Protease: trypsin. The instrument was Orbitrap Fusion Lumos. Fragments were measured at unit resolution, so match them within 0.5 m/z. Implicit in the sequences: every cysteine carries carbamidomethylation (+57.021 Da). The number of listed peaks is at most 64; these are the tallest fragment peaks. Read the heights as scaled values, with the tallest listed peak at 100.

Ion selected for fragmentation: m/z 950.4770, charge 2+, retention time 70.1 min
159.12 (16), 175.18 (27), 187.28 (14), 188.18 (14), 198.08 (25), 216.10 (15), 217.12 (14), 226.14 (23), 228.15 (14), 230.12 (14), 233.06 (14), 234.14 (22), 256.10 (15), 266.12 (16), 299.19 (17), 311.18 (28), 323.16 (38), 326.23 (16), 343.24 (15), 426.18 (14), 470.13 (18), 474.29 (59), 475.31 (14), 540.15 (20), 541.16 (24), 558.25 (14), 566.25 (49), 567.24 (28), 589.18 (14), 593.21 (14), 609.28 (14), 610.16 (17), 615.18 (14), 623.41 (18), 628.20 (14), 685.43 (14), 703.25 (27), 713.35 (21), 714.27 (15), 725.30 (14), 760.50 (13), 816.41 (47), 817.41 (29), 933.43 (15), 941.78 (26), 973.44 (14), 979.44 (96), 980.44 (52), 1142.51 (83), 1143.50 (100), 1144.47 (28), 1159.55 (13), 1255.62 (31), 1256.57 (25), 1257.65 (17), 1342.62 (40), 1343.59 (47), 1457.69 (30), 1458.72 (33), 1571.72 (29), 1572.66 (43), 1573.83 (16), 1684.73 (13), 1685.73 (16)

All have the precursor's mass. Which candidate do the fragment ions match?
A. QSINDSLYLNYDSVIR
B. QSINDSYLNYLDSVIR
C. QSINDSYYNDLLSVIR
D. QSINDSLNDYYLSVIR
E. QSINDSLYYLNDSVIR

Option E: QSINDSLYYLNDSVIR. b and y ions matched: 13 for A, 12 for B, 10 for C, 11 for D and 15 for E.

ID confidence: 99%
Explained peaks:
175.18 → y1
474.29 → y4
589.18 → y5
703.25 → y6
816.41 → y7
979.44 → y8
1142.51 → y9
1255.62 → y10
1342.62 → y11
1457.69 → y12
1571.72 → y13
1684.73 → y14
216.10 → b2
558.25 → b5
198.08 → b2-18
311.18 → b3-18
426.18 → b4-17
540.15 → b5-18
541.16 → b5-17
628.20 → b6-17
188.18 → a2
475.31 → y4+i
817.41 → y7+i
980.44 → y8+i
1256.57 → y10+i
1458.72 → y12+i
1685.73 → y14+i